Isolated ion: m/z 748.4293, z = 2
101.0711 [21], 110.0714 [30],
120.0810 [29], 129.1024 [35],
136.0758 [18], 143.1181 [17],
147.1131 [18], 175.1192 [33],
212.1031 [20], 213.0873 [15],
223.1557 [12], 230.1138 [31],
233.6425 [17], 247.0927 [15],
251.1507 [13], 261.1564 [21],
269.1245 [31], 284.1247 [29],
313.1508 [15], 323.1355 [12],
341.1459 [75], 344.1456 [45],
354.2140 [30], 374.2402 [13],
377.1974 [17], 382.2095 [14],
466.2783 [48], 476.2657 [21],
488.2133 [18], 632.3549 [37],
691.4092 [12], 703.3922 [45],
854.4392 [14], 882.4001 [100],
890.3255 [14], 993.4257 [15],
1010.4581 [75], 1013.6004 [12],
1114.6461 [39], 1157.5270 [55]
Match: GGPGITQADLLVINK - 99%
Modified residues: none
Formula: C66H114N18O21
Theoretical neutral mass: 1494.8406 Da
Error: +2.3 ppm
Matched intensity: 24%
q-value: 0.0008
Measured neutral mass: 1494.844 Da
Matched peaks: 101.07 imm Q, 129.10 y1-H2O, 147.11 y1, 212.10 b3, 261.16 y2, 269.12 b4, 354.21 a5, 374.24 y3, 382.21 b5, 691.41 y13²⁺, 1013.60 y9, 1114.65 y10

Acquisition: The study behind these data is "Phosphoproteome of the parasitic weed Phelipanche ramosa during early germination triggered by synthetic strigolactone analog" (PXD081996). Conditions of this sample: organism: Phelipanche ramosa; material: seeds. Proteolytic enzyme: trypsin. Fragmentation was carried out by HCD, with Orbitrap Exploris 240 as the instrument.